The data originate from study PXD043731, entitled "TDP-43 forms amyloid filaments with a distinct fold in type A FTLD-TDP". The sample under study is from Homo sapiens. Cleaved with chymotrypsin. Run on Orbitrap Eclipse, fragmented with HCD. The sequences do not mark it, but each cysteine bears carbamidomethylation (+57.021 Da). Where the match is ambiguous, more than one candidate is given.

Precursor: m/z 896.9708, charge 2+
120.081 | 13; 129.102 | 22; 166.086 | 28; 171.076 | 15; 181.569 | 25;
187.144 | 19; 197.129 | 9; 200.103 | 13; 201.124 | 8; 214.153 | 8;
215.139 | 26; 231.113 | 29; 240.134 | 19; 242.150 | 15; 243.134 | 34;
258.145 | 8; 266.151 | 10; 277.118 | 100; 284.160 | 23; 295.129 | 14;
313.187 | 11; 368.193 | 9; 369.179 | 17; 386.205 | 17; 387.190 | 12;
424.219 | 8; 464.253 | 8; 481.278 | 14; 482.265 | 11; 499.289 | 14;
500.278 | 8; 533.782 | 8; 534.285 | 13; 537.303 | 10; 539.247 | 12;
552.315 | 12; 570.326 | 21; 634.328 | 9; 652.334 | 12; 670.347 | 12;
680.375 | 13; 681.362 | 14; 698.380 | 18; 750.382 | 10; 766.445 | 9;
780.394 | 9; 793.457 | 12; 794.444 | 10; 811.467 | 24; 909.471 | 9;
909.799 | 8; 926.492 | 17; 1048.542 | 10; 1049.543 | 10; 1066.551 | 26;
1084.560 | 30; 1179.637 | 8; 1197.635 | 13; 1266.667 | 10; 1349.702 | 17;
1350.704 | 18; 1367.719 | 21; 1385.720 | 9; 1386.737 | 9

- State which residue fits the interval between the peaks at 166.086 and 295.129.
  A difference of 129.043 is observed; it matches glutamate (E), residue mass 129.043.

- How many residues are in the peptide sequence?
  Number of residues: 16.

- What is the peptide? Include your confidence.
  EKQLAQIDGTLSTIEF
Probability: 99%

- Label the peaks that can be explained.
  imm. F 120.08
y1 166.09
internal-TL-CO 187.14
internal-TL-H2O 197.13
internal-AQ 200.10
internal-LS 201.12
internal-QL-CO 214.15
internal-TL 215.14
b2-H2O 240.13
internal-QL 242.15
internal-IE 243.13
b2 258.15
y2-H2O 277.12
y2 295.13
internal-QLA 313.19
b3-H2O 368.19
b3-NH3 369.18
b3 386.21
internal-IDGT 387.19
b4-H2O 481.28
b4-NH3 482.27
b4 499.29
b10-H2O++ 533.78
b5-H2O 552.32
b5 570.33
b12-NH3++ 634.33
b6-H2O 680.38
b6-NH3 681.36
b6 698.38
b7-H2O 793.46
b7-NH3 794.44
b7 811.47
b8-NH3 909.47
b8 926.49
b10-H2O 1066.55
b10 1084.56
b11-H2O 1179.64
b11 1197.64
b12-H2O 1266.67
b13-H2O 1367.72
b13 1385.72